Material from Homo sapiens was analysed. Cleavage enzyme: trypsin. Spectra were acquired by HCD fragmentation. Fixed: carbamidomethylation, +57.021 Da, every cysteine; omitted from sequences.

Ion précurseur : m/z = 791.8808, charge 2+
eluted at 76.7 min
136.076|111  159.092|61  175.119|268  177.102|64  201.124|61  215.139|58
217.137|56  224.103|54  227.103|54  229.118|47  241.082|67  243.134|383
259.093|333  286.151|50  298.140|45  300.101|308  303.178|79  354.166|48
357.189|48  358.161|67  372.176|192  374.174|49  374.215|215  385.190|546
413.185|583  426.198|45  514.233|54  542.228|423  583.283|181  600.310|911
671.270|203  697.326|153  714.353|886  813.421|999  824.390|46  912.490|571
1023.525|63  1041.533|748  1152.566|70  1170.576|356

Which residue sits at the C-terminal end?
That is arginine (R).

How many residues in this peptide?
Residue count: 14.

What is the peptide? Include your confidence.
(pyro)-QGMLEEVVNPEAQR (prob. 99%)

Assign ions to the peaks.
175.119	y1
303.178	y2
374.215	y3
600.310	y5
714.353	y6
813.421	y7
912.490	y8
1041.533	y9
1170.576	y10
300.101	b3
413.185	b4
542.228	b5
671.270	b6
286.151	y2-NH3
357.189	y3-NH3
583.283	y5-NH3
697.326	y6-NH3
1023.525	y9-H2O
1152.566	y10-H2O
385.190	a4
514.233	a5
201.124	internal EV-CO
215.139	internal LE-CO
227.103	internal PE
229.118	internal EV
241.082	internal EE-H2O
243.134	internal LE
259.093	internal EE
298.140	internal PEA
354.166	internal LEE-H2O
358.161	internal EEV
372.176	internal LEE
374.174	internal MLE
426.198	internal PEAQ

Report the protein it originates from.
Cholesterol side-chain cleavage enzyme, mitochondrial (CYP11A1, P05108), residues 219 to 232.